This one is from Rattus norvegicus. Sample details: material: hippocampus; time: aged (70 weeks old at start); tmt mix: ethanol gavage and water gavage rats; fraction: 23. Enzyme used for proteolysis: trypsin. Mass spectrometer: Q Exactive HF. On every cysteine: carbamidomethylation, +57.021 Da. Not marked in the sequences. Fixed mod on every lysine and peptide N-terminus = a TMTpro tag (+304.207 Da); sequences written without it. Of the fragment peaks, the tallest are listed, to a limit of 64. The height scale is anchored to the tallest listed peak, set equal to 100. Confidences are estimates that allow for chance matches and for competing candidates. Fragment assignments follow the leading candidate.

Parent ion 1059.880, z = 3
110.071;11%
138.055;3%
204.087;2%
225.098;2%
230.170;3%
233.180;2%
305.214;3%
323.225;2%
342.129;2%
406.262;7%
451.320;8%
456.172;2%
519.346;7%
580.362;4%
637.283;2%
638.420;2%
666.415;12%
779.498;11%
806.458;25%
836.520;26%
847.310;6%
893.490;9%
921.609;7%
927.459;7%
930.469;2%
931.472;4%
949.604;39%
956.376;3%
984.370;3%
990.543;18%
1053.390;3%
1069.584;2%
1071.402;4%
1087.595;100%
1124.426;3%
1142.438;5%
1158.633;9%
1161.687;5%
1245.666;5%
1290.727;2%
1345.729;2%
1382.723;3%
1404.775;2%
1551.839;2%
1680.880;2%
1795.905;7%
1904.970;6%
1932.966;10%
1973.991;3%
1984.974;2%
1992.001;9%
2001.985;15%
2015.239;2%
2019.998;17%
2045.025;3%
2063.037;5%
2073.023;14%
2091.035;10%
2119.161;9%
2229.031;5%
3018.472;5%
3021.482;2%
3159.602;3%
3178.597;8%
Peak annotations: 451.320 y1 | 580.362 y2 | 806.458 y4 | 893.490 y5 | 990.543 y6 | 1087.595 y7 | 1158.633 y8 | 1245.666 y9 | 1382.723 y10 | 2229.031 y17 | 406.262 b1 | 519.346 b2 | 666.415 b3 | 779.498 b4 | 836.520 b5 | 949.604 b6 | 1161.687 b8 | 1290.727 b9 | 1404.775 b10 | 1551.839 b11 | 1680.880 b12 | 1795.905 b13 | 1932.966 b14 | 2019.998 b15 | 2091.035 b16 | 1069.584 y7-H2O | 2001.985 b15-H2O | 2073.023 b16-H2O | 638.420 a3 | 921.609 a6 | 1904.970 a14 | 1992.001 a15 | 2063.037 a16 | 225.098 internal HS | 342.129 internal PDE | 456.172 internal PDEN | 637.283 internal PPSPEE | 110.071 imm. H | 305.214 whole tag
Matches:
* TLFLGIPDENFEDHSAPPSPEEK, 0.99
Modifications: only the fixed ones
Elemental formula: C131[13C]14H219N29[15N]4O46
Calculated monoisotopic mass: 3176.6163 Da
Intensity explained: 82%
Bonds covered: 20 of 22
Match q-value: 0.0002